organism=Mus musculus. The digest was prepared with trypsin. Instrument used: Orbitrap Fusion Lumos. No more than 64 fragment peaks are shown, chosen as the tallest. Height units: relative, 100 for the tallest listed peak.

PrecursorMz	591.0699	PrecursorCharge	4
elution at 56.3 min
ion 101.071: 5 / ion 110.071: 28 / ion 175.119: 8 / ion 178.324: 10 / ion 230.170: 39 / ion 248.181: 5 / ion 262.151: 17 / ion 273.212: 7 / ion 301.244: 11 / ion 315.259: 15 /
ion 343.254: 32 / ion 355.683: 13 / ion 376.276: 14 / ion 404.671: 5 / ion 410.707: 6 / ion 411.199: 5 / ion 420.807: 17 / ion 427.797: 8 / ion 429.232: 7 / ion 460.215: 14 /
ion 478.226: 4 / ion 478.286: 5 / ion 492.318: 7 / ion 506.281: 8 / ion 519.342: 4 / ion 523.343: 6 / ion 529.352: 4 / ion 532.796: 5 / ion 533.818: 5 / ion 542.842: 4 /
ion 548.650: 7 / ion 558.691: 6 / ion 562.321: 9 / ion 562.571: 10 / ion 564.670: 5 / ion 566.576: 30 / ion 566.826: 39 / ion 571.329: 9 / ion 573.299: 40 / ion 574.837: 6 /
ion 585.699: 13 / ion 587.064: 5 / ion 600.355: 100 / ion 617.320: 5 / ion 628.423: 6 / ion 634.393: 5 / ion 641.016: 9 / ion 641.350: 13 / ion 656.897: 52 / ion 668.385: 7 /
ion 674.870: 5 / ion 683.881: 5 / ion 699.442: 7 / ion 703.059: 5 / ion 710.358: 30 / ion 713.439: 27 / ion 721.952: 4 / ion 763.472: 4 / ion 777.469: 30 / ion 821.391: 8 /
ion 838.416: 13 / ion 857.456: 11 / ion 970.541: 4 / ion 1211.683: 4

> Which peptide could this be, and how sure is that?
[+229.1629]-IPGK[+229.1629]ETDLLQHLS[+79.9663]ESR
Match probability: 95%

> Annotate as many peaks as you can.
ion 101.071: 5 imm Q / ion 110.071: 28 imm H / ion 175.119: 8 y1+ / ion 178.324: 10 n/a / ion 230.170: 39 tag ion / ion 248.181: 5 n/a / ion 262.151: 17 y2+ / ion 273.212: 7 n/a / ion 301.244: 11 n/a / ion 315.259: 15 a1+ /
ion 343.254: 32 b1+ / ion 355.683: 13 y6-H3PO4++ / ion 376.276: 14 n/a / ion 404.671: 5 y6++ / ion 410.707: 6 n/a / ion 411.199: 5 n/a / ion 420.807: 17 n/a / ion 427.797: 8 b4++ / ion 429.232: 7 n/a / ion 460.215: 14 y11+++ /
ion 478.226: 4 n/a / ion 478.286: 5 n/a / ion 492.318: 7 b5++ / ion 506.281: 8 n/a / ion 519.342: 4 n/a / ion 523.343: 6 n/a / ion 529.352: 4 n/a / ion 532.796: 5 y9-H3PO4++ / ion 533.818: 5 n/a / ion 542.842: 4 b6++ /
ion 548.650: 7 n/a / ion 558.691: 6 n/a / ion 562.321: 9 n/a / ion 562.571: 10 n/a / ion 564.670: 5 n/a / ion 566.576: 30 parent-H3PO4++++ / ion 566.826: 39 parent-H3PO4++++ 13C / ion 571.329: 9 n/a / ion 573.299: 40 y5-H3PO4+ / ion 574.837: 6 n/a /
ion 585.699: 13 n/a / ion 587.064: 5 n/a / ion 600.355: 100 b7++ / ion 617.320: 5 n/a / ion 628.423: 6 n/a / ion 634.393: 5 n/a / ion 641.016: 9 n/a / ion 641.350: 13 n/a / ion 656.897: 52 b8++ / ion 668.385: 7 n/a /
ion 674.870: 5 n/a / ion 683.881: 5 n/a / ion 699.442: 7 n/a / ion 703.059: 5 n/a / ion 710.358: 30 y6-H3PO4+ / ion 713.439: 27 b9++ / ion 721.952: 4 n/a / ion 763.472: 4 n/a / ion 777.469: 30 b10++ / ion 821.391: 8 n/a /
ion 838.416: 13 y7-H3PO4+ / ion 857.456: 11 int. PGK[+229.1629]ETD / ion 970.541: 4 n/a / ion 1211.683: 4 n/a

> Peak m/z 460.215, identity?
m/z 460.215, ion y11+++, the last 11 residues (TDLLQHLSESR), charge 3+.

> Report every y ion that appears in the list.
y1, y2, y6 and y11.

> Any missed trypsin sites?
The enzyme failed to cut after K4, giving a count of 1.